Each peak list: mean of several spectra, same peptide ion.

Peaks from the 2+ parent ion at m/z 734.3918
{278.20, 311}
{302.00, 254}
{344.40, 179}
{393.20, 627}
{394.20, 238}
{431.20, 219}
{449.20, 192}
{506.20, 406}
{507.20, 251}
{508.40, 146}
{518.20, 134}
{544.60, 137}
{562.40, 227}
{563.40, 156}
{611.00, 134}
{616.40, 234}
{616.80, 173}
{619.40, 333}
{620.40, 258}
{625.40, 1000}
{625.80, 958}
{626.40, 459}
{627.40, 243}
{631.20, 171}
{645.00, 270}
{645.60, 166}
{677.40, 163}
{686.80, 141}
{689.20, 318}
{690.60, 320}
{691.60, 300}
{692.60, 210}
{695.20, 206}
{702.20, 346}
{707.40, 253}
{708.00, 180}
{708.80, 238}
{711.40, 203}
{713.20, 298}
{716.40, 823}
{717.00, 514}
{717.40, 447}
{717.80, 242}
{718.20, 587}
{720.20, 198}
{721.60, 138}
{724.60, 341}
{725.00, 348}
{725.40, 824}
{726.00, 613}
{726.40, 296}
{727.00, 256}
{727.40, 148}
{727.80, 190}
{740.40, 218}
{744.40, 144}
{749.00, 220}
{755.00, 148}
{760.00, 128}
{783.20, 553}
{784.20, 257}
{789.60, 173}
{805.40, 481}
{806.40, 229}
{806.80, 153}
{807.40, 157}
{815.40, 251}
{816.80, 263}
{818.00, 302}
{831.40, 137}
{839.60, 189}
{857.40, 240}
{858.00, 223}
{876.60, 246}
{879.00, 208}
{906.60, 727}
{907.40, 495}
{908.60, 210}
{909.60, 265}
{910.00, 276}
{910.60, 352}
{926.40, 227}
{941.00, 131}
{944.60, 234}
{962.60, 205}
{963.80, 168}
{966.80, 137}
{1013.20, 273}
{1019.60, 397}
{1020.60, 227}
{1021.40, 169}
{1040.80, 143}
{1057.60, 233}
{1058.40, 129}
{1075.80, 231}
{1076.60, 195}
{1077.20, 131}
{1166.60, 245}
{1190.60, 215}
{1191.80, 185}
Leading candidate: LSTFLTDALLDMK
Confidence in the match: very high
Modified residues: none
Formula: C66H110N14O21S
Explained intensity: 27%
Cleavages seen: 9 of 12
Order not fixed by the main ion series: L1-T3, M12-K13
Explained peaks: 278.20 y2, 393.20 y3, 394.20 y3 iso1, 431.20 b4-H2O, 449.20 b4, 506.20 y4, 562.40 b5, 619.40 y5, 690.60 y6, 725.40 precursor-H2O++, 805.40 y7, 806.40 y7 iso1, 906.60 y8, 907.40 y8 iso1, 944.60 b9-H2O, 962.60 b9, 1019.60 y9, 1020.60 y9 iso1, 1057.60 b10-H2O, 1058.40 b10-H2O iso1, 1166.60 y10, 1190.60 b11

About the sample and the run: The sample analysed here came from Danio rerio. Fragmented using CID. Low-resolution MS/MS; allow 0.5 m/z on fragment masses.